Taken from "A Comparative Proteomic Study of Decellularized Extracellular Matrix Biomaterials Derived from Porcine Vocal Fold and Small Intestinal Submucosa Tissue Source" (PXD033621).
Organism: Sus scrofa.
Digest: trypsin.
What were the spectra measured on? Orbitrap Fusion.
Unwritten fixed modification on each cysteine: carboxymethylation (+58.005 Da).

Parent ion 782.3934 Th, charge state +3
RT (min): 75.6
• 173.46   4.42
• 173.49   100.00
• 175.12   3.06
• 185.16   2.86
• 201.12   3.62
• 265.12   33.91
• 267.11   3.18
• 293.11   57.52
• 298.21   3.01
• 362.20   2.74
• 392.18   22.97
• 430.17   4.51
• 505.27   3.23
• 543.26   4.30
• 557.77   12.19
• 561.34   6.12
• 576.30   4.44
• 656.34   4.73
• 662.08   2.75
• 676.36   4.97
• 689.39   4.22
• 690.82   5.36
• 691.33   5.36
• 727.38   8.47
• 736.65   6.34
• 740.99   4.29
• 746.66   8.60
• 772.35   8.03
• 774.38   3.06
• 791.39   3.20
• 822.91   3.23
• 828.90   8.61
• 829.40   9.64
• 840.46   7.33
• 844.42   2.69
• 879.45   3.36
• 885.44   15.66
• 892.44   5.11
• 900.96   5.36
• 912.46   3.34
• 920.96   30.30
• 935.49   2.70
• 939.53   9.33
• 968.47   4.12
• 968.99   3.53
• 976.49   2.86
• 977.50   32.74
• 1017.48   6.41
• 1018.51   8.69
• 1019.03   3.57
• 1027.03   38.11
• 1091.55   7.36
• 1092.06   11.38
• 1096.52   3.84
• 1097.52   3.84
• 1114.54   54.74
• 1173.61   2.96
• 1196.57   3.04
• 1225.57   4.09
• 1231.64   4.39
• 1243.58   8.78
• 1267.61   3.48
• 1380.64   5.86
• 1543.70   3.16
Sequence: YEVLALLYHEPPEDDKASQK
Estimated confidence: very high, 99%
Other contenders: nothing close
Mods: none
Theoretical neutral mass: 2344.1587 Da
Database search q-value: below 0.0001
Protein: Calsequestrin (CASQ1, A0A8D0QQ55)
Residues the ladder does not order: P12-E13, K16-A17, S18-K20
Ion assignments:
a2: 265.12
HE internal: 267.11
b2: 293.11
y3: 362.20
b3: 392.18
YHE internal: 430.17
b4: 505.27
LYHE internal: 543.26
y10^2: 557.77
y5: 561.34
b5: 576.30
y6: 676.36
b6: 689.39
y12^2: 690.82
y12^2 isotope: 691.33
y13^2: 772.35
y7: 791.39
y14^2: 828.90
y14^2 isotope: 829.40
y15^2: 885.44
y16^2: 920.96
y17-NH3^2: 968.99
y17^2: 977.50
y9: 1017.48
y18-NH3^2: 1018.51
y18^2: 1027.03
y19^2: 1091.55
y19^2 isotope: 1092.06
y10-H2O: 1096.52
y10-NH3: 1097.52
y10: 1114.54
y11-H2O: 1225.57
b10: 1231.64
y11: 1243.58
y12: 1380.64
y13: 1543.70
Apparently also in the isolation window: VVVAGYTAALNCAVR (2+), giving y1 175.12, b3 298.21, y9 976.49, y11 1196.57, y12 1267.61